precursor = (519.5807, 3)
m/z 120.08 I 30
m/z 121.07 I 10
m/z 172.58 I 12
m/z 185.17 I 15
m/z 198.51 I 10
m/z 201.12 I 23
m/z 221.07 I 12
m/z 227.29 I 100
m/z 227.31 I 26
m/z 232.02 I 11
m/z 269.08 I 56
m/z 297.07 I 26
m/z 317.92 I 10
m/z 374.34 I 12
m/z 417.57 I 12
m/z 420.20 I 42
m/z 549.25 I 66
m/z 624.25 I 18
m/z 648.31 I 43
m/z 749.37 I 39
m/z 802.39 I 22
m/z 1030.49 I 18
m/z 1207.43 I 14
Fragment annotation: 420.20: y3 +MNR, 549.25: y4 +E, 648.31: y5 +V, 749.37: y6 +T, 297.07: b2 +C(+45.99)F, 624.25: b5 +VLD, 802.39: y7-H2O, 1030.49: y9-H2O, 269.08: a2, 201.12: int. TV, 120.08: F immonium
Best candidate: C(+45.99)FVLDIATVEMNR
Estimated probability: 0.99
Competing matches: nothing close
Chemical formula: C66H109N17O20S3
Theoretical neutral mass: 1555.7197 Da
Matched intensity: 61%
Bonds covered: 6 of 12
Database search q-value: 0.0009
Precursor neutral mass: 1555.720 Da
Order not shown by the fragments: C1-F2, V3-D5, I6-A7, M11-R13

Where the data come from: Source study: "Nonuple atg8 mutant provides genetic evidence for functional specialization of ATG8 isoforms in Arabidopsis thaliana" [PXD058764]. The sample originates from Arabidopsis thaliana. Recorded for this sample: strain: Col-0; material: seedlings, 7-day-old; extract: streptavidin pull-down of biotinylated proteins, on-bead trypsin digest. The peptides result from digestion with trypsin. The instrument was Orbitrap Exploris 480, and the fragmentation method was HCD.